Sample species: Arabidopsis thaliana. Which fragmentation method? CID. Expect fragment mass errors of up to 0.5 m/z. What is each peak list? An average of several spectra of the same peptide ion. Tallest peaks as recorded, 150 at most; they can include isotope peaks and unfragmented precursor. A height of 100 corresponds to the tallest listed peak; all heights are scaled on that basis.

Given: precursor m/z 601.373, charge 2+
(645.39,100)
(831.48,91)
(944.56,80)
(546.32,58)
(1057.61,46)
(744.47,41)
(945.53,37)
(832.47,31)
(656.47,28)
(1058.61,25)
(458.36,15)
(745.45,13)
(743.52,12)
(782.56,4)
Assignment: [iTRAQ4plex]-LLSVVSGLNR
Assignment confidence: 99%
Modifications: an iTRAQ 4-plex tag on the N-terminus
Chemical formula: C50[13C]3H96N15[15N]O15
Matched intensity: 88%
Bonds covered: 6 of 9
Species: Arabidopsis thaliana
Ions assigned:
546.32,y5
645.39,y6
744.47,y7
831.48,y8
944.56,y9
458.36,b3
656.47,b5
743.52,b6
782.56,b7-H2O
745.45,y7 13C
832.47,y8 13C
945.53,y9 13C